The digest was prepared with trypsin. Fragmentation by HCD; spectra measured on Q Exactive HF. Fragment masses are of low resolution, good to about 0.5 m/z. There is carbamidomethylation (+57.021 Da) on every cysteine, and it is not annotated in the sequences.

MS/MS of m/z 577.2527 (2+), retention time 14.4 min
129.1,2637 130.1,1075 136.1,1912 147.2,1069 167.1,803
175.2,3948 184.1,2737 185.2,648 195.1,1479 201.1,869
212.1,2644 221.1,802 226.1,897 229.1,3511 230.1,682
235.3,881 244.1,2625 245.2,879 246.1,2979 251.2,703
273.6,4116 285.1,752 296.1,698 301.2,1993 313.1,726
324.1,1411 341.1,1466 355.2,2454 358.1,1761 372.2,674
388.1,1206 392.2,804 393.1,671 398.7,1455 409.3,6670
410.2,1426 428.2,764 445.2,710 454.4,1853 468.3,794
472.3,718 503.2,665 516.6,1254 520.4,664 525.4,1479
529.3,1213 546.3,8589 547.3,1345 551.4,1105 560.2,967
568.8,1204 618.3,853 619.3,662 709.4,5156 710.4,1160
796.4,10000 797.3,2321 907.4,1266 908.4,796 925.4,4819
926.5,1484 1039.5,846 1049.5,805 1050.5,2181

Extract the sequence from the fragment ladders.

The precursor at m/z 577.2527, charge 2+, has a neutral mass of 1152.491 Da.

With water plus a proton (19.018) as the starting point, the y ladder from the C-terminus reads:
y1 175.2: +156.2 = R
y2 246.1: +70.9 = A
y3 409.3: +163.2 = Y
y4 546.3: +137.0 = H
y5 709.4: +163.1 = Y
y6 796.4: +87.0 = S
y7 925.4: +129.0 = E
y8 1039.5: +114.1 = N
MH+ minus the last y ion: 114.0 = N

b ladder, read from the N-terminal end, beginning with a proton (1.007):
b2 229.1: +228.1 = a gap (could be D + L/I, or E + V, or M + P, or N + N, in either order)
b3 358.1: +129.0 = E
b4 445.2: +87.1 = S

NNESYHYAR matches; calculated mass 1152.495 Da.

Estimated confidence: 0.99
Annotation: 796.4 y6 | 546.3 y4 | 409.3 y3 | 709.4 y5 | 925.4 y7 | 273.6 y4^2+ | 175.2 y1 | 229.1 b2 | 246.1 y2 | 212.1 b2-NH3 | 355.2 y5^2+ | 797.3 y6 13C | 136.1 imm Y | 358.1 b3 | 926.5 y7 13C | 341.1 b3-NH3 | 398.7 y6^2+ | 410.2 y3 13C | 547.3 y4 13C | 907.4 y7-H2O | 529.3 y4-NH3 | 710.4 y5 13C | 201.1 a2 | 1039.5 y8 | 392.2 y3-NH3 | 428.2 b4-NH3 | 445.2 b4 | 520.4 y8^2+